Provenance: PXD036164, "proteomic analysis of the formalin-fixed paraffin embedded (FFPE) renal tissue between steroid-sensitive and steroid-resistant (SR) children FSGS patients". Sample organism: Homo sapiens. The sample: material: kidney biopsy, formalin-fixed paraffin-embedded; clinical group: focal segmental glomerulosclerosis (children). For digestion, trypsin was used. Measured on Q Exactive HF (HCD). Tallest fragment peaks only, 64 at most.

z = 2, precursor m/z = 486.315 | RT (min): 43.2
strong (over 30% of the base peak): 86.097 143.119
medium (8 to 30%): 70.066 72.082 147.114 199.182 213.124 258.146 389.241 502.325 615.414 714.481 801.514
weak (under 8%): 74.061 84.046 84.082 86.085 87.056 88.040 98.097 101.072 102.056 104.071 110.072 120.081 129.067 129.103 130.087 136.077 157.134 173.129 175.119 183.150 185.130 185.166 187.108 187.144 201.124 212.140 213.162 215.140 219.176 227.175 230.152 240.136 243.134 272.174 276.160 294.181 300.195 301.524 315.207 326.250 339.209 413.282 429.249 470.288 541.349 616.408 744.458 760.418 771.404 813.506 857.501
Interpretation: KEVILLEK [99%]
Mods: none
Chemical formula: C45H82N10O13
Explained intensity: 40%
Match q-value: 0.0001
Protein's organism: Homo sapiens
Observed mass: 970.615 Da
Stretches of unproven order: K1-E2
Interpreted peaks: Imm-L/I 86.097; Imm-V 72.082; y6 714.481; y3 389.241; y5 615.414; b2 258.146; y1 147.114; y4 502.325; b2-18 240.136; y1-18 129.103; y2 276.160; Imm-K-17 84.082; a2 230.152; b3-18 339.209; Imm-E 102.056; y1-17 130.087; Imm-E-18 84.046